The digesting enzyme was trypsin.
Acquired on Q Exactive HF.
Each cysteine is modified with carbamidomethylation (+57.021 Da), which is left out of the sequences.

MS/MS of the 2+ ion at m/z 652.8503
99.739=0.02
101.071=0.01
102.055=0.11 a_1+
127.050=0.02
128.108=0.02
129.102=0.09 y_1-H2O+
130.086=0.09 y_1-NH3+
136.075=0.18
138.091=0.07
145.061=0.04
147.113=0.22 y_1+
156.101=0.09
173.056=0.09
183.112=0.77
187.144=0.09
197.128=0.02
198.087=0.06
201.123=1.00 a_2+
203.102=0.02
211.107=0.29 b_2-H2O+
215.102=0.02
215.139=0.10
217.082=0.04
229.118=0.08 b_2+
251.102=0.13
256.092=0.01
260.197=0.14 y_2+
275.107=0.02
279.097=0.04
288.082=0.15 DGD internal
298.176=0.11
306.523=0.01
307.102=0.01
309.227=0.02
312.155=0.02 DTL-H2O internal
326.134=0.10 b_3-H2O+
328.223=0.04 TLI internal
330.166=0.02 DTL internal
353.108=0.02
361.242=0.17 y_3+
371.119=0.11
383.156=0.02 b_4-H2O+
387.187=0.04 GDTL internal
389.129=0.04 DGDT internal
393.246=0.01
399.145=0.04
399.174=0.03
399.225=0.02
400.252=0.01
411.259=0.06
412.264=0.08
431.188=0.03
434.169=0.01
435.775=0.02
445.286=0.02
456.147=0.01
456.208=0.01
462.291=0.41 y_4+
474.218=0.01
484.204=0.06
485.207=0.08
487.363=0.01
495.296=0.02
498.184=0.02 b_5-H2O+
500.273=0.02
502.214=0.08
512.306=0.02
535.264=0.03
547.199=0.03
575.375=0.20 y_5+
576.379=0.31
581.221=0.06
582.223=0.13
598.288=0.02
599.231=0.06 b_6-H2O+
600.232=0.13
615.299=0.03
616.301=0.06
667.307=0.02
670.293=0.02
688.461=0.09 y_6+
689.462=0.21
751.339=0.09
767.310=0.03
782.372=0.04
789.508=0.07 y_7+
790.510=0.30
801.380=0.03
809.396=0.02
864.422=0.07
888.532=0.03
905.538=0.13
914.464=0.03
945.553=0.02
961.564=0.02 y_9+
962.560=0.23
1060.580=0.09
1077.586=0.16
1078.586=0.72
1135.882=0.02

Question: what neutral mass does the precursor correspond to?
The expression (m/z − 1.00728) × 2 evaluates to 1303.686 Da.

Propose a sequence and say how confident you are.
EVDGDTLITTIK - secure, 99%